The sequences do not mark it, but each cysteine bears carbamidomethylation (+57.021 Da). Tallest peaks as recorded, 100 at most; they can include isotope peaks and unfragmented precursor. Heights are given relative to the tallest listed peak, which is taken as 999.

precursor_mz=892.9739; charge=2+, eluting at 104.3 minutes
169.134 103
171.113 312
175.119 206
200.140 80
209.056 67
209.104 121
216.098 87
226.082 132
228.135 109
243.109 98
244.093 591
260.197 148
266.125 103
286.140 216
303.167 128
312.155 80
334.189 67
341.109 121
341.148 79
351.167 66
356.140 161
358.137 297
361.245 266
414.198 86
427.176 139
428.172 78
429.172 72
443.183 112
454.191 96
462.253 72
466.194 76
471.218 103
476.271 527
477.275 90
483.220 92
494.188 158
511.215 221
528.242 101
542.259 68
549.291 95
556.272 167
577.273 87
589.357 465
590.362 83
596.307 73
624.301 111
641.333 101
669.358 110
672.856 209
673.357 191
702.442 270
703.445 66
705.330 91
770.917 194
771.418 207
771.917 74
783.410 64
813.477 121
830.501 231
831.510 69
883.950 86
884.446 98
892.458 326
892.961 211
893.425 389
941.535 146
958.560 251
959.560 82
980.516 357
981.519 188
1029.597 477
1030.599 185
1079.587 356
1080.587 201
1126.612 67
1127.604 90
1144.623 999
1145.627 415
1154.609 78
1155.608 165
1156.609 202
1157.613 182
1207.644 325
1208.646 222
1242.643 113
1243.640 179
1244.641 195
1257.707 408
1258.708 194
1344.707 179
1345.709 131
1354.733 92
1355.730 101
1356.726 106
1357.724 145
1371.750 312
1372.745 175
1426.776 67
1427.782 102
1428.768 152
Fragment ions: 171.113 b2, 200.140 int. NL-CO, 216.098 int. DQ-CO, 228.135 int. NL, 243.109 int. QN, 244.093 int. DQ, 260.197 y2, 286.140 b3, 358.137 int. DQN, 361.245 y3, 414.198 b4, 471.218 int. IDQN, 476.271 y4, 477.275 y4 M+1, 511.215 b5-NH3, 528.242 b5, 589.357 y5, 590.362 y5 M+1, 624.301 b6-NH3, 641.333 b6, 702.442 y6, 703.445 y6 M+1, 813.477 y7-NH3, 830.501 y7, 831.510 y7 M+1, 941.535 y8-NH3, 958.560 y8, 959.560 y8 M+1, 1029.597 y9, 1030.599 y9 M+1, 1126.612 y10-H2O, 1127.604 y10-NH3, 1144.623 y10, 1145.627 y10 M+1, 1257.707 y11, 1258.708 y11 M+1, 1354.733 y12-NH3, 1355.730 y12-NH3 M+1, 1356.726 y12-NH3 M+2, 1357.724 y12-NH3 M+3, 1371.750 y12, 1372.745 y12 M+1
Proposed sequence: GIDQNLDAQQIIDTLK - firm
Elemental formula: C76H129N21O28
Calculated mass: 1783.9316 Da
Backbone bonds with an ion: 13 of 15
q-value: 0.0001
From protein: Cellular retinaldehyde-binding protein (732889, Q1HQ95)
Organism: Bombyx mori

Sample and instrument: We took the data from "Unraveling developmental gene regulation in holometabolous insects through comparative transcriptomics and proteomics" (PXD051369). Taxon: Bombyx mori. Sample conditions: material: whole animal; time: egg, freshly laid (white); stage: egg. Proteins were digested with trypsin. Fragmentation by HCD; spectra measured on Orbitrap Exploris 480.